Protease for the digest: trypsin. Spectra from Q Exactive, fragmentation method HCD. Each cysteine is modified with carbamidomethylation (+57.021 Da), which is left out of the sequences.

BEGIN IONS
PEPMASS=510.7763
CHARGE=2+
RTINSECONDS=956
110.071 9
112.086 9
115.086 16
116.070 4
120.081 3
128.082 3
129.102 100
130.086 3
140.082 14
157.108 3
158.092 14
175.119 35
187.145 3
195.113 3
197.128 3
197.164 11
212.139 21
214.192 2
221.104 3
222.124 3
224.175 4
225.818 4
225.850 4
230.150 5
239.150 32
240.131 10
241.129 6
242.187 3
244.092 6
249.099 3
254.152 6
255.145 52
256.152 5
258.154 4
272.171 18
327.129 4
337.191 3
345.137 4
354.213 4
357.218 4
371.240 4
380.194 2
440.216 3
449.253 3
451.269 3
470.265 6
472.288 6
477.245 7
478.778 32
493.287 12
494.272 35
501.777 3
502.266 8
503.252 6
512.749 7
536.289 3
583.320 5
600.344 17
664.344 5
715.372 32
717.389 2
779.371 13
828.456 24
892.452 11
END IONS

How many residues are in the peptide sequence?
8 residues.

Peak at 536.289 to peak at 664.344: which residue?
Gap of 128.055 observed, consistent with residue mass 128.059 for glutamine (Q).

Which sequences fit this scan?
KLDQTIM[Oxidation]R
Match confidence: 99%

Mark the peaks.
175.12 = y1, 536.29 = y4, 664.34 = y5, 779.37 = y6, 892.45 = y7, 242.19 = b2, 357.22 = b3, 157.11 = y1-H2O, 158.09 = y1-NH3, 258.15 = y2-CH4SO, 371.24 = y3-CH4SO, 472.29 = y4-CH4SO, 600.34 = y5-CH4SO, 715.37 = y6-CH4SO, 828.46 = y7-CH4SO, 224.18 = b2-H2O, 214.19 = a2, 478.78 = parent-CH4SO²⁺, 501.78 = parent-H2O²⁺, 502.27 = parent-NH3²⁺, 112.09 = R-NH3 immonium

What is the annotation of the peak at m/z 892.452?
The peak at m/z 892.452 comes from y7, that is, the last 7 residues (LDQTIMR), charge 1+.

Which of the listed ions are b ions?
b2 and b3.